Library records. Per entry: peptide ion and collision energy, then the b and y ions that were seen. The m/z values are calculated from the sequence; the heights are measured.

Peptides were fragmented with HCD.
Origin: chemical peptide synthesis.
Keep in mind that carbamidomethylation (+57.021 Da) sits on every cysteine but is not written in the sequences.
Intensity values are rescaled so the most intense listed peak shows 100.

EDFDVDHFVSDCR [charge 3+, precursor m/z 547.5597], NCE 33
175.119	14	y1
245.077	9	b2
335.150	100	y2
392.145	2	b3
450.177	5	y3
460.706	23	y7++
518.219	17	y8++
537.209	43	y4
567.753	18	y9++
596.251	2	b10++
625.267	31	y10++
636.277	46	y5
698.801	12	y11++
756.315	4	y12++
783.345	54	y6
920.404	11	y7
1035.431	10	y8

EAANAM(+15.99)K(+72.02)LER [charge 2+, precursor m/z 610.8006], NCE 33
175.119	100	y1
201.087	71	b2
272.124	29	b3
304.162	92	y2
386.167	10	b4
417.246	58	y3
459.223	22	b8++
617.362	64	y4
764.397	51	y5
835.434	27	y6
949.477	17	y7

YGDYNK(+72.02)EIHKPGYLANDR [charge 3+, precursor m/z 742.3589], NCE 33
175.119	15	y1
221.092	11	b2
336.119	19	b3
404.189	1	y3
453.227	8	y8++
475.226	7	y4
517.275	10	y9++
585.804	6	y10++
588.310	8	y5
613.225	3	b5
642.346	2	y11++
660.815	2	b10++
706.868	8	y12++
751.373	3	y6
806.926	11	y13++
808.395	12	y7
863.947	16	y14++
905.448	100	y8
945.479	11	y15++
1002.992	11	y16++
1031.503	16	y17++
1033.542	13	y9
1055.468	1	b8
1170.601	14	y10
1192.527	2	b9
1283.686	3	y11
1320.622	2	b10
1412.728	2	y12

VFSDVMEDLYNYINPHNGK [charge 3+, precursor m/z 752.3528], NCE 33
147.113	6	y1
204.134	9	y2
228.122	1	y4++
247.144	35	b2
276.648	1	y5++
318.177	27	y3
334.176	3	b3
390.212	1	y7++
449.203	15	b4
455.236	37	y4
471.743	1	y8++
528.765	1	y9++
548.271	4	b5
552.289	100	y5
610.296	3	y10++
666.332	40	y6
666.838	1	y11++
679.312	1	b6
724.352	1	y12++
779.416	31	y7
788.873	2	y13++
808.355	1	b7
854.393	4	y14++
903.928	1	y15++
923.382	4	b8
942.479	26	y8
1004.957	2	y17++
1036.466	2	b9
1056.522	41	y9
1199.529	2	b10
1219.585	38	y10
1332.670	10	y11
1447.696	13	y12
1476.635	2	b12
1576.739	8	y13
1707.780	3	y14

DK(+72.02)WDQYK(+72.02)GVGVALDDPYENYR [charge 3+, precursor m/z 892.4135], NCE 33
175.119	37	y1
316.150	34	b2
338.182	6	y2
452.225	11	y3
502.230	13	b3
745.315	8	b5
841.384	100	y6
908.378	9	b6
956.411	15	y7
1071.438	27	y8
1108.495	12	b7
1165.516	11	b8
1184.522	20	y9
1255.559	17	y10
1411.649	15	y12
1491.711	9	b12

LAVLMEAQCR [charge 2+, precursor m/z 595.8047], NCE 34
175.119	29	y1
185.128	67	b2
284.197	39	b3
335.150	6	y2
397.281	3	b4
463.208	8	y3
534.245	33	y4
663.288	57	y5
794.328	100	y6
907.412	84	y7
1006.481	31	y8
1077.518	7	y9

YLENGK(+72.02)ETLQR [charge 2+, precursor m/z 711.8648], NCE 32
175.119	38	y1
277.155	100	b2
303.178	25	y2
406.197	11	b3
416.262	18	y3
423.738	6	y6++
452.248	4	y7++
517.309	41	y4
630.333	2	y10++
646.352	45	y5
846.468	19	y6
903.489	49	y7
1007.468	1	b8
1017.532	1	y8